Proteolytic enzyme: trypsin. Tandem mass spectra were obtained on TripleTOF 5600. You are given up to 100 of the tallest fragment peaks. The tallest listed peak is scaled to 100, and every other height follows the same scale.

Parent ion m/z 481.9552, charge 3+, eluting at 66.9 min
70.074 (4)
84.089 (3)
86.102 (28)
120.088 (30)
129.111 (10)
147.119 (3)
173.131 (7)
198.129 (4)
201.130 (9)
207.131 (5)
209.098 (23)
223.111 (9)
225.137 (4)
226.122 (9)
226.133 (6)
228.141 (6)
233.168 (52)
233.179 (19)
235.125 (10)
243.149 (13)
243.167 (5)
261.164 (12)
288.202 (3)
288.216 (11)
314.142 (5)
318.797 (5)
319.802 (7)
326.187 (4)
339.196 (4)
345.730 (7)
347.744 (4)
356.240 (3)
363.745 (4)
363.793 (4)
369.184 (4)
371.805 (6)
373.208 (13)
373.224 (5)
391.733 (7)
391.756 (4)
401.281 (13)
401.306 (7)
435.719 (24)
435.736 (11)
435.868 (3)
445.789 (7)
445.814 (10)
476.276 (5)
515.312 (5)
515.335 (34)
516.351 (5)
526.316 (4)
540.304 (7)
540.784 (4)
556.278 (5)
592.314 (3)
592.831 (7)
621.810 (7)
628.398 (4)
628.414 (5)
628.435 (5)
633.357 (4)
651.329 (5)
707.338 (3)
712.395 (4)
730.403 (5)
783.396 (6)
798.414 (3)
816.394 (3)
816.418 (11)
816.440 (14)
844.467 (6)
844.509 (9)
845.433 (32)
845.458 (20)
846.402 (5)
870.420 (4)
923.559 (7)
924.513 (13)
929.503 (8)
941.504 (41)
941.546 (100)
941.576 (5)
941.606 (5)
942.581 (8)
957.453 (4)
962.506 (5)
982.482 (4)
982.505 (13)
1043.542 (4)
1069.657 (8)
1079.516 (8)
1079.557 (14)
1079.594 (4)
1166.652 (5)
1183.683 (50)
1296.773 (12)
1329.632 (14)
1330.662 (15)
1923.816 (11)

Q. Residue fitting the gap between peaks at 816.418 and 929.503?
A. Subtraction gives 113.085, which matches the residue mass of leucine or isoleucine (L/I) (113.084).

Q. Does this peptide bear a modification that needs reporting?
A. None.

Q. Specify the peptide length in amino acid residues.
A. Residue count: 12.

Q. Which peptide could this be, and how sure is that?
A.
#1 FINKPSELNLLR - high, 99%

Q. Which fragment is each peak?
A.
  129.111 Imm-R
  233.168 a2
  243.149 b2-H2O
  261.164 b2
  288.202 y2
  401.281 y3
  476.276 precursor-NH3+++
  515.335 y4
  526.316 y9-H2O++
  628.414 y5
  798.414 b7-H2O
  816.418 b7
  844.509 y7
  923.559 y8-H2O
  924.513 y8-NH3
  929.503 b8
  941.546 y8
  1043.542 b9
  1069.657 y9
  1166.652 y10-NH3
  1183.683 y10
  1296.773 y11

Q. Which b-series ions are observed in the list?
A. b2, b7, b8 and b9.

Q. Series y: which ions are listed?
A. y2, y3, y4, y5, y7, y8, y9, y10 and y11.

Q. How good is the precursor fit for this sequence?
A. m/z (calc) = 481.9488; error = +13.3 ppm.

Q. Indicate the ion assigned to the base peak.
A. The signal at m/z 941.546 is annotated y8: the last 8 residues (PSELNLLR), charge 1+.